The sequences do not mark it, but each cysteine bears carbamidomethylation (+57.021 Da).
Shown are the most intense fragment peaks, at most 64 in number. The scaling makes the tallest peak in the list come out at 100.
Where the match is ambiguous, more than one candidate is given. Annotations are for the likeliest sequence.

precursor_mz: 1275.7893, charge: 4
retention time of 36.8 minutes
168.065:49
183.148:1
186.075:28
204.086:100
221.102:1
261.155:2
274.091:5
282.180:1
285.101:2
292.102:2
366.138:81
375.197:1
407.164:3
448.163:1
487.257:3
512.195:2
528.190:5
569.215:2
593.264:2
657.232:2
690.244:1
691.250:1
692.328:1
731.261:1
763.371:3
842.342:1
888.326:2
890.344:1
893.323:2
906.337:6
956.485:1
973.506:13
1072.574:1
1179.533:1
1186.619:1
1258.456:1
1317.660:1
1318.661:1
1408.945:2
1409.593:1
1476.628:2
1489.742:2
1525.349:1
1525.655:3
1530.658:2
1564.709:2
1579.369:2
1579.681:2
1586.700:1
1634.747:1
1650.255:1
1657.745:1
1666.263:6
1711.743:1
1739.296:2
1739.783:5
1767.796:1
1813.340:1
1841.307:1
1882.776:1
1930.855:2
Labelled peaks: no assignments
Assignment: none found

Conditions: The proteins underwent trypsin digestion. Fragmentation was carried out by HCD.